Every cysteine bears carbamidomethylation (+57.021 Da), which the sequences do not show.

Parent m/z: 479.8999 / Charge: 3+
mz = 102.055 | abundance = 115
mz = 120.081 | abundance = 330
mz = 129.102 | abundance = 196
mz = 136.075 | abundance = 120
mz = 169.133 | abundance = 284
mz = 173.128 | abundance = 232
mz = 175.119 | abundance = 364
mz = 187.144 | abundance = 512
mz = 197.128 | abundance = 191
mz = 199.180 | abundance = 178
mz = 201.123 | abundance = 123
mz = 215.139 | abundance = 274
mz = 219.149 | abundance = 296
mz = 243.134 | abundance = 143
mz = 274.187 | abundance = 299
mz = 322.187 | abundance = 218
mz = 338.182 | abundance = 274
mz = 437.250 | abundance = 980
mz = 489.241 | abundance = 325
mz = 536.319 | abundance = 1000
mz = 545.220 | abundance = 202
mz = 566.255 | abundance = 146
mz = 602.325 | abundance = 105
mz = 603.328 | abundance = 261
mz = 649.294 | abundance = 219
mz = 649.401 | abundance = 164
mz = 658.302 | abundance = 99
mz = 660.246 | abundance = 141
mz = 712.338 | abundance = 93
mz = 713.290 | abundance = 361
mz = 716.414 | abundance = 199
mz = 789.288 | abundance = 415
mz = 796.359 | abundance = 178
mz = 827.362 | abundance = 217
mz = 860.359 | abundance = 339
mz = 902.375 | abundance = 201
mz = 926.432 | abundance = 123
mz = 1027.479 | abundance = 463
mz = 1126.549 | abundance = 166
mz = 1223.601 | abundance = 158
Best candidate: DEKGDDELVVYR (99%)
Mods: none | Molecular formula: C61H96N16O24 | Calculated monoisotopic mass: 1436.6783 Da | Precursor error: -0.3 ppm | Intensity explained: 37% | Backbone bonds with an ion: 7 of 11 | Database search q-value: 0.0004 | Residues whose order the peaks leave open: D1-D5
Ion assignments: {"y(4)": 536.32, "y(3)": 437.25, "b(7)": 789.29, "y(1)": 175.12, "y(2)": 338.18, "b(5)": 545.22, "b(8)": 902.38, "y(5)": 649.40, "b(6)": 660.25, "imm. Y": 136.08, "imm. E": 102.06}

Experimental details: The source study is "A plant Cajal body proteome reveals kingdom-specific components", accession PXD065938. Sample species: Nicotiana benthamiana. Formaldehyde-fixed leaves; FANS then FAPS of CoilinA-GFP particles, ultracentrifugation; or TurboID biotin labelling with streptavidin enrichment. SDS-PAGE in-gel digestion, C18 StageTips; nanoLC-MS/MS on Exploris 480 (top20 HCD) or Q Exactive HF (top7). Recorded for this sample: material: leaf nuclear fractions and isolated Cajal bodies; extract: fluorescence-activated sorted nuclei and particles, crosslink reversed; method: label-free, Orbitrap Exploris 480, top20 HCD; pooled peak list. Protease: trypsin. The peak lists were processed by MaxQuant, which moves fragments of known charge to their 1+ m/z.